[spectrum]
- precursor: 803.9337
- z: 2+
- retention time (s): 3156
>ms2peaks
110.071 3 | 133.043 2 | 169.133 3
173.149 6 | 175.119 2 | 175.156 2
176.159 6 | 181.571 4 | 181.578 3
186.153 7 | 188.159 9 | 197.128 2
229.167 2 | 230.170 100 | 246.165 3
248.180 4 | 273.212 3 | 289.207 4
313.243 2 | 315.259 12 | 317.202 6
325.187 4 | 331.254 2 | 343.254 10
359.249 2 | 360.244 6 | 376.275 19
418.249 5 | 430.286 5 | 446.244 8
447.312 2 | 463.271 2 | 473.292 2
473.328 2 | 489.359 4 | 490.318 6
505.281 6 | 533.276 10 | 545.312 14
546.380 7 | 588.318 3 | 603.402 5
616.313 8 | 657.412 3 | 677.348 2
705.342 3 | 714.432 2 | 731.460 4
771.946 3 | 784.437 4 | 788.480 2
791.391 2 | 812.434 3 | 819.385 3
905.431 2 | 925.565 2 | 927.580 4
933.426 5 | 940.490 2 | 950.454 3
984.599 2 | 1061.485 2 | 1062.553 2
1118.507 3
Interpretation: (tmt)-LSDC(cam)NNQGLK(tmt)
Reliability: high
Modifications: a TMT 6/10/11-plex tag on the N-terminus, carbamidomethylation on C4 and a TMT 6/10/11-plex tag on K10
Formula: C61[13C]8H117N17[15N]2O22S
Mass error: -1.4 ppm
Matched intensity: 54%
Cleavages seen: 9 of 9
Neutral mass: 1605.853 Da
Stretches of unproven order: none
Ions assigned: 376.275 y1, 489.359 y2, 546.380 y3, 788.480 y5, 1062.553 y7, 343.254 b1, 430.286 b2, 545.312 b3, 705.342 b4, 819.385 b5, 933.426 b6, 1061.485 b7, 1118.507 b8, 359.249 y1-NH3, 657.412 y4-NH3, 315.259 a1, 677.348 a4, 791.391 a5, 905.431 a6, 133.043 C(cam) immonium, 230.170 cleaved tag

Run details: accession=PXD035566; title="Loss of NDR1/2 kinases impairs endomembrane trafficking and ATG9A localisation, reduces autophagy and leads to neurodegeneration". Taxonomy: Mus musculus. Recorded for this sample: strain: C57BL/6J background; material: hippocampus; time: postnatal day 20; extract: total proteome (phospho-enrichment flow-through), high-pH reversed-phase fraction; tmt mix: 5 control and 5 Ndr1/2 double knockout hippocampi; fraction: high-pH fraction 4. Proteins were cut into peptides with trypsin. Setup: Orbitrap Eclipse, HCD.